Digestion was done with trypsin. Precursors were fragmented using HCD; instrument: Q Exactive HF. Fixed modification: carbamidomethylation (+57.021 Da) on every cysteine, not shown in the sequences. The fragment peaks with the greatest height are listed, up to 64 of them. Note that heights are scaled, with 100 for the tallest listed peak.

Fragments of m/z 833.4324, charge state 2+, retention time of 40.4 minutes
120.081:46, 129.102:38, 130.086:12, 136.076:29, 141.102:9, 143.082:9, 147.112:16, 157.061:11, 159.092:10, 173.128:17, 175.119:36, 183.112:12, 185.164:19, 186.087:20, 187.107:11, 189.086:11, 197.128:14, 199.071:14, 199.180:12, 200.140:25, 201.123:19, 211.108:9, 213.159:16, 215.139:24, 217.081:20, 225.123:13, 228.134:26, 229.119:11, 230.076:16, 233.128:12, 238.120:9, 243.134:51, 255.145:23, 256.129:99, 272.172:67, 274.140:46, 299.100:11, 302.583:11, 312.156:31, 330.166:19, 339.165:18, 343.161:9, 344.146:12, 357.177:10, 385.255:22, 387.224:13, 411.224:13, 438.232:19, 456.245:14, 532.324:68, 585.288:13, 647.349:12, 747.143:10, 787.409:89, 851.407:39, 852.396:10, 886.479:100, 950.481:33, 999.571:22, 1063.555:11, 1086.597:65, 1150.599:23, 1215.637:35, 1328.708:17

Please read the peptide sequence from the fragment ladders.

The uncharged mass of the precursor at m/z 833.4324 (2+) is 1664.850 Da.

y ions, from the C-terminus, starting at water plus a proton (19.018):
y1 175.119: +156.101 = R
y2 272.172: +97.053 = P
y3 385.255: +113.083 = L/I
y4 532.324: +147.069 = F
y5 647.349: +115.025 = D
y7 851.407: +204.058 = a gap consistent with G + M(+15.99)
y8 950.481: +99.074 = V
y9 1063.555: +113.074 = L/I
y10 1150.599: +87.044 = S
Gap between the last y ion and the whole peptide (MH+): 515.26 = residues not identified by this step

b series from the N-terminal end, starting value H+ (1.007):
b ion 274.140: +273.133 = a gap consistent with C(+57.02) + L/I
b ion 387.224: +113.084 = L/I

Across the two ladders, b 387.224 to the complement of y 1150.599: 129.04 = E

What the steps support is <gap 273.133>LESLV<gap 204.058>DFLPR; they leave the rest open. Leu and Ile weigh the same, so both are written L.

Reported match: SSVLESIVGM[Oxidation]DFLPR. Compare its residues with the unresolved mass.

SSV weighs 273.132, for the gap of 273.133.
GM[Oxidation] weighs 204.057, for the gap of 204.058.
Whole peptide: calculated 1664.844 Da, measured 1664.850.

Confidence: high, 99%
Fragment matches:
y(1)	175.119
y(2)	272.172
y(3)	385.255
y(4)	532.324
y(5)	647.349
y(7)	851.407
y(8)	950.481
y(9)	1063.555
y(10)	1150.599
b(3)	274.140
b(4)	387.224
y(2)-NH3	255.145
y(7)-CH4SO	787.409
y(8)-CH4SO	886.479
y(10)-CH4SO	1086.597
y(11)-CH4SO	1215.637
b(2)-H2O	157.061
b(3)-H2O	256.129
b(6)-H2O	585.288
internal LES-H2O	312.156
internal LES	330.166
immonium F	120.081